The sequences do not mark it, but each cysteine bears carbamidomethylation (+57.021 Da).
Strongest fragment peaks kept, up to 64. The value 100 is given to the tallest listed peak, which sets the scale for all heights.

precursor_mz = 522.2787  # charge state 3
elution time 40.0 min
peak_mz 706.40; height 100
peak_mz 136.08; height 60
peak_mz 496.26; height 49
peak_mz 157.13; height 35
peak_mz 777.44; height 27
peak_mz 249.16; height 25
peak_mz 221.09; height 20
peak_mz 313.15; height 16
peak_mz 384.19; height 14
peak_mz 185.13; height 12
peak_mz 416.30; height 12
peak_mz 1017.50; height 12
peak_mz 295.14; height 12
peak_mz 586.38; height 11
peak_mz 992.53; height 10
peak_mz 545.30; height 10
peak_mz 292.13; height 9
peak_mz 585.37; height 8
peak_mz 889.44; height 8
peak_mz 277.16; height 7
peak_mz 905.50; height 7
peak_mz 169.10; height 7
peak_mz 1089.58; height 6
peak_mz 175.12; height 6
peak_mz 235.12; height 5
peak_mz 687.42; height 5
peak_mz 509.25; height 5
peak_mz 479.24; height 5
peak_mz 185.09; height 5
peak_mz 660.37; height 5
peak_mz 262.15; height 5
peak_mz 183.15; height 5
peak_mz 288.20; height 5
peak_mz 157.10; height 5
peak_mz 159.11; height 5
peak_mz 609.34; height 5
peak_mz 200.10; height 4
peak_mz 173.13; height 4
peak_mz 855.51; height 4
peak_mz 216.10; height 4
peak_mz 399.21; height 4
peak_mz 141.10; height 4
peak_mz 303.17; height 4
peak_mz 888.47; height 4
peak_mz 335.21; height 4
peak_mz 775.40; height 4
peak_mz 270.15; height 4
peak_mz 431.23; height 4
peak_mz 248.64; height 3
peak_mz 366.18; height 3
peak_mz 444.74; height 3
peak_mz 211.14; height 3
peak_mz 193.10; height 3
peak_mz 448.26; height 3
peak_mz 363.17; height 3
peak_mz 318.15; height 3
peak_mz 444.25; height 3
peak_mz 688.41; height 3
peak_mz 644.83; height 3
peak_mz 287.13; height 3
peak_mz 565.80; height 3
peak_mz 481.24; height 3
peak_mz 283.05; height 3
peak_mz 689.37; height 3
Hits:
- ALYGAPSQAPLPHSR	confident, 99%
Mods: none
Formula: C70H109N21O20
Calculated monoisotopic mass: 1563.8158 Da
Error: -1.0 ppm
Bond coverage: 11 of 14
Taxon: Homo sapiens
Measured neutral mass: 1563.814 Da
Stretches of unproven order: A1-L2, Y3-A5
Marked peaks: y1 = 175.12, y2 = 262.15, y3 = 399.21, y4 = 496.26, y4^2+ = 248.64, y5 = 609.34, y6 = 706.40, y7 = 777.44, y8 = 905.50, y9 = 992.53, y10 = 1089.58, y10^2+ = 545.30, b2 = 185.13, y4-17 = 479.24, y6-17 = 689.37, y8-17 = 888.47, y8-18^2+ = 444.25, y8-17^2+ = 444.74, a2 = 157.13, internal-AP-28 = 141.10, internal-PS-28 = 157.10, internal-AP = 169.10, internal-PL-28 = 183.15, internal-PS = 185.09, internal-YG-28 = 193.10, internal-QA = 200.10, internal-PL = 211.14, internal-SQ = 216.10, internal-YG = 221.09, internal-PH = 235.12, internal-LY-28 = 249.16, internal-LY = 277.16, internal-SQA = 287.13, internal-YGA = 292.13, internal-PSQ-18 = 295.14, internal-PSQ = 313.15, internal-APSQ = 384.19, internal-PSQAP = 481.24, Y immonium = 136.08

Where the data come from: Sample organism: Homo sapiens. Precursor fragmentation: HCD.